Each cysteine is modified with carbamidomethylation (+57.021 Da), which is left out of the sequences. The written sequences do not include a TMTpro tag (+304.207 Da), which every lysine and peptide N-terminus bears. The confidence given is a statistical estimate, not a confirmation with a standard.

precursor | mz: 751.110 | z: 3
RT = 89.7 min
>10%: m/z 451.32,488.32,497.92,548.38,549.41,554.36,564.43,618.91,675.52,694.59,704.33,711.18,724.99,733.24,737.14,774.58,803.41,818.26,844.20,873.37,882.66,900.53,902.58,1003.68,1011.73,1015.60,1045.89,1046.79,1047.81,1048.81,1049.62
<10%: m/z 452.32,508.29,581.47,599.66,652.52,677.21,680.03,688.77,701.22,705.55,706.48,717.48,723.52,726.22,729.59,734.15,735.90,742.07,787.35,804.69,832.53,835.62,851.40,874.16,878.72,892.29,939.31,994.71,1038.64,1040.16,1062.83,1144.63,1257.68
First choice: KQELELVVSELEAR [confident, 99%]
PTMs: only the fixed ones
Monoisotopic mass: 2250.3080 Da
Explained intensity: 34%
Bonds covered: 10 of 13
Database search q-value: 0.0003
Source protein: Myosin-14 (MYH14, Q7Z406)
Organism: Homo sapiens
Observed mass: 2250.308 Da
Stretches of unproven order: K1-E3, A13-R14
Marked peaks:
y4 488.32
y6 704.33
y7 803.41
y8 902.58
y9 1015.60
y9++ 508.29
y10 1144.63
y11 1257.68
b3 994.71
b3++ 497.92
b4++ 554.36
b5++ 618.91
b6++ 675.52
b7++ 724.99
b8++ 774.58
b9++ 818.26
b10++ 882.66
b11++ 939.31
b12++ 1003.68

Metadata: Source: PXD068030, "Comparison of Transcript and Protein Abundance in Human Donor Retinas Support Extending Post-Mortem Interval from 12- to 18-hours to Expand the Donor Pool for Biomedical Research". Origin (species): Homo sapiens. Conditions of this sample: material: retina (macular punch inferior to fovea); mixed in multiplex: post-mortem interval 12 h and 18 h, 7 donors; fraction: high pH fraction 26% acetonitrile. Proteins were digested with trypsin. Recorded with CID fragmentation (instrument: Orbitrap Eclipse). Expect fragment mass errors of up to 0.5 m/z.